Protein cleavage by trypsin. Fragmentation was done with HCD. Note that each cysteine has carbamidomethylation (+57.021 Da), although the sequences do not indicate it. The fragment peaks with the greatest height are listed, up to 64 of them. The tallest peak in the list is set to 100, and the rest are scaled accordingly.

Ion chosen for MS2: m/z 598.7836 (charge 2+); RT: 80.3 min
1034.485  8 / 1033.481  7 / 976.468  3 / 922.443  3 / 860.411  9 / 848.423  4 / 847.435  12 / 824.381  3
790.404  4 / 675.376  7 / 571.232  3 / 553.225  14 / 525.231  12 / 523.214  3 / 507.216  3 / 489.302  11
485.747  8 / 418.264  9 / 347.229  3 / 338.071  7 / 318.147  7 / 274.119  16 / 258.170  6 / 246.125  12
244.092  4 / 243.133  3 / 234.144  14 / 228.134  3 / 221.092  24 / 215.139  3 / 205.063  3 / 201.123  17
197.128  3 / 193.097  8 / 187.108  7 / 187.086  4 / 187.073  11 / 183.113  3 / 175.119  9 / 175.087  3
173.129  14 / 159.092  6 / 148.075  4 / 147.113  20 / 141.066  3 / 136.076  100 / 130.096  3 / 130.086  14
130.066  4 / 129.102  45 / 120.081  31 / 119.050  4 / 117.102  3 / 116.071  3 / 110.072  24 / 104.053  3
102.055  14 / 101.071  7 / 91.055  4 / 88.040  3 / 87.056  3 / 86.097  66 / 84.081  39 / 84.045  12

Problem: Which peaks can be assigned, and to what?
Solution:
147.113: y1 +K
234.144: y2 +S
347.229: y3 +I
418.264: y4 +A
489.302: y5 +A
675.376: y6 +W
790.404: y7 +N(deam)
847.435: y8 +G
976.468: y9 +E
1033.481: y10 +G
221.092: b2 +YG
129.102: y1-H2O
130.086: y1-NH3
193.097: a2
173.129: internal-IS-CO
183.113: internal-IS-H2O
187.073: internal-GE
201.123: internal-IS
244.092: internal-GEG
84.045: Imm-E-H2O
84.081: Imm-K-NH3
86.097: Imm-L/I
102.055: Imm-E
136.076: Imm-Y
159.092: Imm-W
1034.485: y10 iso1

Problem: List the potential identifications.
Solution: {"YGEGN(deam)WAAISK": "99%"}

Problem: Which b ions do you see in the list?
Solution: b2.

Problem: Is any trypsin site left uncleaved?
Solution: Missed sites: 0.

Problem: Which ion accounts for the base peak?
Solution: mz=136.076; ion=Imm-Y; description=the immonium ion of tyrosine